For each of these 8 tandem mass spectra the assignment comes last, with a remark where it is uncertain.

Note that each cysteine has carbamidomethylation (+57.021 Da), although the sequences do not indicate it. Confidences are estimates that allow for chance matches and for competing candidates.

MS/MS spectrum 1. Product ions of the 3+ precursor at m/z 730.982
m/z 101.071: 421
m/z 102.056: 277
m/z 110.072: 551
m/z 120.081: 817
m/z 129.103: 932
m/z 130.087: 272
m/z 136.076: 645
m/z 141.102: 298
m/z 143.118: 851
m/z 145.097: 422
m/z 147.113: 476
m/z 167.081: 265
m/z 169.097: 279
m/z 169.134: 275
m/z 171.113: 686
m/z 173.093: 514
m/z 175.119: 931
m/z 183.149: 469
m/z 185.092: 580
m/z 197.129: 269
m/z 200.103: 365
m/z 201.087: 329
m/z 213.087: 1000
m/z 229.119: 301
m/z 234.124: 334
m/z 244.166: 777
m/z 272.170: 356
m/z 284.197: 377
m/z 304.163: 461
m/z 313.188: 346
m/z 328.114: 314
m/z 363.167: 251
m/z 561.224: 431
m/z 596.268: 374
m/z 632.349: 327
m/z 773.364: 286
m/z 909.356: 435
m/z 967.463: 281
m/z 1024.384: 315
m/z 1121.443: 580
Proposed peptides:
1) AVLAQYLPDPDDS(ph)EYEER picked at isotope +1 0.90
Matched intensity: 42% | Bond coverage: 5 of 17 | Protein match: Ima1 N-terminal domain-containing protein (NCU03345, Q1K524)
What each peak is:
m/z 175.12: y1+
m/z 304.16: y2+
m/z 596.27: y4+
m/z 171.11: b2+
m/z 284.20: b3+
m/z 909.36: y7-H3PO4+
m/z 1024.38: y8-H3PO4+
m/z 1121.44: y9-H3PO4+
m/z 561.22: y9-H3PO4++
m/z 143.12: a2+
m/z 313.19: LAQ internal
m/z 328.11: DPD internal
m/z 363.17: AQY internal
m/z 101.07: imm Q
m/z 102.06: imm E
m/z 136.08: imm Y

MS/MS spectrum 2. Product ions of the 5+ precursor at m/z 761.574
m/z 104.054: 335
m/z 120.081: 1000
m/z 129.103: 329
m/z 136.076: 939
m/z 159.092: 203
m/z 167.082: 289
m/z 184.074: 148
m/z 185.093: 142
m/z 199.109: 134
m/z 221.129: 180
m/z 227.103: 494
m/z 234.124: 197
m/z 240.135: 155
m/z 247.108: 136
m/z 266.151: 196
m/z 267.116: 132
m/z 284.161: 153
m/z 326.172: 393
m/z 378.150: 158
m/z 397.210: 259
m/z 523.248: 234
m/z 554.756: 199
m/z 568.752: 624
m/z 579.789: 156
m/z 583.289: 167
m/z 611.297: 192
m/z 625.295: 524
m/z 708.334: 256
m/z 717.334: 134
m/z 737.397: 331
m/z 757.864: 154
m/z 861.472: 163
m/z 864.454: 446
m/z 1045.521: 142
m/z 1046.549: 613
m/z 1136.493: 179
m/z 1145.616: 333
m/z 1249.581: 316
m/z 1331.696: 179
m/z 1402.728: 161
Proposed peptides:
1) KGYGHVNYGCIPSVMYTFPEVAWVGQSEQELKK picked at isotope +2 0.90
Matched intensity: 79% | Bond coverage: 9 of 32 | Protein match: Dihydrolipoyl dehydrogenase (NCU02407, Q7S477)
What each peak is:
m/z 861.47: y7+
m/z 1046.55: y9+
m/z 1145.62: y10+
m/z 1331.70: y11+
m/z 1402.73: y12+
m/z 864.45: y15++
m/z 1136.49: b10+
m/z 568.75: b10++
m/z 1249.58: b11+
m/z 625.30: b11++
m/z 717.33: b13++
m/z 129.10: y1-H2O+
m/z 708.33: b13-H2O++
m/z 757.86: b14-H2O++
m/z 167.08: PS-H2O internal
m/z 185.09: PS internal
m/z 199.11: PE-CO internal
m/z 227.10: PE internal
m/z 266.15: PSV-H2O internal
m/z 284.16: PSV internal
m/z 326.17: PEV internal
m/z 397.21: PEVA internal
m/z 583.29: PEVAW internal
m/z 104.05: imm M
m/z 120.08: imm F
m/z 136.08: imm Y
m/z 159.09: imm W

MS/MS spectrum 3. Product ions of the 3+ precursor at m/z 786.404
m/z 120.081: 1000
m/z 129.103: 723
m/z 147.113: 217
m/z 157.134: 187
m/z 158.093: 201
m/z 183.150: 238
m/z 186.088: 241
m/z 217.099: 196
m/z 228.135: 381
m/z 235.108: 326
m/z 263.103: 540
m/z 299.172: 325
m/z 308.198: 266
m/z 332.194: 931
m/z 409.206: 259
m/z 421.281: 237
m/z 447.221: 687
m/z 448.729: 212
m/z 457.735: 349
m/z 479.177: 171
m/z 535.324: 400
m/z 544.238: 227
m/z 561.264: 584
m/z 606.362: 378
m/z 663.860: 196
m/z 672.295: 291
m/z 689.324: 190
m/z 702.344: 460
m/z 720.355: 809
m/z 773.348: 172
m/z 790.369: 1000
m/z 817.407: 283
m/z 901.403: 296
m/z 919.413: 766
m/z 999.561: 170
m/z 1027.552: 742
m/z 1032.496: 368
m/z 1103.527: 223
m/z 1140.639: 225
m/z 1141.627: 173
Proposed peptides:
1) FDTDKLPPILNALETQNN(deam)GQK 0.98
Matched intensity: 93% | Bond coverage: 16 of 20 | Protein match: ATP synthase subunit beta, mitochondrial (atp-2, P23704)
What each peak is:
m/z 147.11: y1+
m/z 332.19: y3+
m/z 447.22: y4+
m/z 561.26: y5+
m/z 689.32: y6+
m/z 790.37: y7+
m/z 919.41: y8+
m/z 1032.50: y9+
m/z 1103.53: y10+
m/z 263.10: b2+
m/z 479.18: b4+
m/z 720.36: b6+
m/z 817.41: b7+
m/z 409.21: b7++
m/z 457.74: b8++
m/z 1027.55: b9+
m/z 1140.64: b10+
m/z 129.10: y1-H2O+
m/z 544.24: y5-NH3+
m/z 672.30: y6-NH3+
m/z 773.35: y7-NH3+
m/z 901.40: y8-H2O+
m/z 702.34: b6-H2O+
m/z 448.73: b8-H2O++
m/z 235.11: a2+
m/z 158.09: NA-CO internal
m/z 186.09: NA internal
m/z 228.14: LN internal
m/z 299.17: LNA internal
m/z 308.20: LPP internal
m/z 421.28: LPPI internal
m/z 535.32: PPILN internal
m/z 606.36: PPILNA internal
m/z 120.08: imm F

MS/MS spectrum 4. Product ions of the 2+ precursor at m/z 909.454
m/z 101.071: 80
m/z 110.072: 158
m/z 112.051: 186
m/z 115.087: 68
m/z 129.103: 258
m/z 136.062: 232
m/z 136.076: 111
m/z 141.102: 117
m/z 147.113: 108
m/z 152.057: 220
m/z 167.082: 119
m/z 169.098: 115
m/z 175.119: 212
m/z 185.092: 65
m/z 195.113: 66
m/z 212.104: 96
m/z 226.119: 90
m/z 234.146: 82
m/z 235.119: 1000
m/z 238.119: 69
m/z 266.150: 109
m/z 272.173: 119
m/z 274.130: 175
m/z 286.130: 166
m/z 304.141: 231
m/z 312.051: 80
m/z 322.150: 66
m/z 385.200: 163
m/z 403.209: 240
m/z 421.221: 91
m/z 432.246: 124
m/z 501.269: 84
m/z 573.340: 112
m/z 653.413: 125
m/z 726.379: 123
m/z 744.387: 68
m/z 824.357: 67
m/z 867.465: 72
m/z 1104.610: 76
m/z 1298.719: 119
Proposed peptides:
1) HPSVPPPPLAPQS(ph)PTSK picked at isotope +1 0.98
Matched intensity: 61% | Bond coverage: 7 of 16 | Protein match: Stress response protein nst1 (nst1, Q7S8V3)
What each peak is:
m/z 147.11: y1+
m/z 234.15: y2+
m/z 432.25: y4+
m/z 824.36: y7+
m/z 235.12: b2+
m/z 322.15: b3+
m/z 421.22: b4+
m/z 129.10: y1-H2O+
m/z 501.27: y5-H3PO4+
m/z 726.38: y7-H3PO4+
m/z 1104.61: y11-H3PO4+
m/z 1298.72: y13-H3PO4+
m/z 304.14: b3-H2O+
m/z 403.21: b4-H2O+
m/z 141.10: AP-CO internal
m/z 167.08: PS-H2O internal
m/z 169.10: AP internal
m/z 185.09: PS internal
m/z 195.11: PP internal
m/z 226.12: PQ internal
m/z 573.34: PPPPLA internal
m/z 101.07: imm Q
m/z 110.07: imm H

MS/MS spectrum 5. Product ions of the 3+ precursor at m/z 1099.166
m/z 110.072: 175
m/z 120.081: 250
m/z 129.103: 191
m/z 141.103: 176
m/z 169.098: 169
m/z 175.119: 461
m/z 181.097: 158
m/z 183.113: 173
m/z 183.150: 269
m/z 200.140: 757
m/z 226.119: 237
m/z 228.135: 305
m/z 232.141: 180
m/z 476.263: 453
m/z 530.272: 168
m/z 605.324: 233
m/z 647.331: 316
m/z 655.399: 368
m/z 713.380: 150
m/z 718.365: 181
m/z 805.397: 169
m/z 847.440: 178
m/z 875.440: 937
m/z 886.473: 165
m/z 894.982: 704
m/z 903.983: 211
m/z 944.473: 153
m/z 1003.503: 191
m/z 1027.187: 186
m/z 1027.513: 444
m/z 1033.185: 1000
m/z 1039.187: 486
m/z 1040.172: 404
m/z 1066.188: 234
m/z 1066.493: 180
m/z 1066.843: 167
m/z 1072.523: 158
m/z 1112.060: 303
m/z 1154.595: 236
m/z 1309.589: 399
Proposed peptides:
1) NISQDYAYRES(ph)PGPLGGRPLS(ph)PFTGGPGSR picked at isotope +2 0.50
2) NIS(ph)QDYAYRESPGPLGGRPLS(ph)PFTGGPGSR picked at isotope +2 0.10
3) other 0.40
The doubt is over which residue is modified.
What each peak is for the first candidate:
m/z 175.12: y1+
m/z 530.27: y6+
m/z 875.44: y9+
m/z 228.14: b2+
m/z 944.47: y10-H3PO4+
m/z 1154.60: y12-H3PO4+
m/z 894.98: y19-H3PO4++
m/z 1309.59: b11-H3PO4+
m/z 200.14: a2+
m/z 120.08: imm F

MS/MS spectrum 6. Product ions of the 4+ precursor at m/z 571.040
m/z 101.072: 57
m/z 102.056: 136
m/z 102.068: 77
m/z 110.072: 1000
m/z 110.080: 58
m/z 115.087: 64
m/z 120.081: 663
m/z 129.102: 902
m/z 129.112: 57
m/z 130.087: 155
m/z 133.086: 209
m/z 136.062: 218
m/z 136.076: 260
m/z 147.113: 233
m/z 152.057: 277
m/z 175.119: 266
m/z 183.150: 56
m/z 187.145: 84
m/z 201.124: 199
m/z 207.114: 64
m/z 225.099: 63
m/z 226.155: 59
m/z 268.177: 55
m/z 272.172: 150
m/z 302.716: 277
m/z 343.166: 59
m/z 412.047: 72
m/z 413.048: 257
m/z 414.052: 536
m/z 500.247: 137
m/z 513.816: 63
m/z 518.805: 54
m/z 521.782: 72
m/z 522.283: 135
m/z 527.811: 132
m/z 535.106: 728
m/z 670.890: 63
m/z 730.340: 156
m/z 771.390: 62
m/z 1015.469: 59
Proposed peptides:
1) KRPKLS(ph)FNTIGDLTEHSEK picked at isotope +1 0.50
2) KRPKLSFNT(ph)IGDLTEHSEK picked at isotope +1 0.35
The doubt is over which residue is modified.
Protein match: Nucleolar GTP-binding protein 2 (nog-2, Q7SHR8)
What each peak is for the first candidate:
m/z 147.11: y1+
m/z 500.25: y4+
m/z 730.34: y6+
m/z 1015.47: y9+
m/z 129.10: y1-H2O+
m/z 130.09: y1-NH3+
m/z 268.18: b2-NH3+
m/z 527.81: b9-H3PO4++
m/z 102.06: imm E
m/z 110.07: imm H
m/z 120.08: imm F
m/z 129.11: imm R

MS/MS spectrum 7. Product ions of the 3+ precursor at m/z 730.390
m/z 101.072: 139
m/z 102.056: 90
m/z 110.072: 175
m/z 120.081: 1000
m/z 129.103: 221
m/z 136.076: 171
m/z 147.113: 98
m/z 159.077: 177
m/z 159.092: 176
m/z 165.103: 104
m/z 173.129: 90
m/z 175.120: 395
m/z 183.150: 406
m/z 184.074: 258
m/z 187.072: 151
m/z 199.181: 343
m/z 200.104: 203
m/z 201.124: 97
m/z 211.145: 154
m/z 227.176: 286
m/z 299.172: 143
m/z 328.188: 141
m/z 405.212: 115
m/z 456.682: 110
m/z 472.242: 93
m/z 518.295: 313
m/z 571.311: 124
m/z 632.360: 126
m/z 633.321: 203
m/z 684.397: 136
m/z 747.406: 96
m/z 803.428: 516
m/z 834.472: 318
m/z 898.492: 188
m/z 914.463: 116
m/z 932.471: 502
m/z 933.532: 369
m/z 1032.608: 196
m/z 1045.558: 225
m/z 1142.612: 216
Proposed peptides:
1) DKLDVLVDFPIEGLDLTER picked at isotope +2 0.99
Matched intensity: 59% | Bond coverage: 12 of 18 | Protein match: ubiquitinyl hydrolase 1 (NCU00480, Q7RWU7)
What each peak is:
m/z 175.12: y1+
m/z 405.21: y3+
m/z 518.30: y4+
m/z 633.32: y5+
m/z 803.43: y7+
m/z 932.47: y8+
m/z 472.24: b4+
m/z 571.31: b5+
m/z 684.40: b6+
m/z 898.49: b8+
m/z 1045.56: b9+
m/z 1142.61: b10+
m/z 914.46: y8-H2O+
m/z 159.08: EG-CO internal
m/z 183.15: PI-CO internal
m/z 187.07: EG internal
m/z 211.15: PI internal
m/z 328.19: LDV internal
m/z 102.06: imm E
m/z 120.08: imm F

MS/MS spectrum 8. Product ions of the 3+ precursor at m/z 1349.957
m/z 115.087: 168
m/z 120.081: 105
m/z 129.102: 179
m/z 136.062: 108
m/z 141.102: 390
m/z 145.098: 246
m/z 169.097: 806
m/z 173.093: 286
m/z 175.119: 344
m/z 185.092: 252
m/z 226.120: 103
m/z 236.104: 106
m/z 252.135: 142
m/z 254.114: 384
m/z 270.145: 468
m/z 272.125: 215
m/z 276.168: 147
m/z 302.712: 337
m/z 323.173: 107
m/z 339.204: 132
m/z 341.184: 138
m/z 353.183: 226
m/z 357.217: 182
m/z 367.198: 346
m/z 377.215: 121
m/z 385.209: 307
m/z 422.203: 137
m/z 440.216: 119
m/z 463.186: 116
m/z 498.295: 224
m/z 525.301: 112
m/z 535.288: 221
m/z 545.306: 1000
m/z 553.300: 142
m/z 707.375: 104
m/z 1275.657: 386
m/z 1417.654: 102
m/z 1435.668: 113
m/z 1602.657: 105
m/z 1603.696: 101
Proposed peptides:
1) TAPAPS(ph)SIITSAPYSDLTETLTKSPTSSSSSSTS(ph)PATTR picked at isotope +2 0.25
2) TAPAPSSIITSAPYSDLTETLTKSPTS(ph)SSSSSTS(ph)PATTR picked at isotope +2 0.10
3) TAPAPS(ph)SIITSAPYSDLTETLTKSPTSSSSSS(ph)TSPATTR picked at isotope +2 0.05
4) other 0.60
The doubt is over which residue is modified.
What each peak is for the first candidate:
m/z 175.12: y1+
m/z 276.17: y2+
m/z 377.22: y3+
m/z 545.31: y5+
m/z 173.09: b2+
m/z 270.15: b3+
m/z 341.18: b4+
m/z 1435.67: y15-H3PO4+
m/z 1602.66: y16-H2O+
m/z 252.14: b3-H2O+
m/z 323.17: b4-H2O+
m/z 707.38: b8-H3PO4+
m/z 145.10: a2+
m/z 463.19: PYSD internal

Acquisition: Source organism: Neurospora crassa. The sample was digested using trypsin. The experiment used Q Exactive as its mass spectrometer.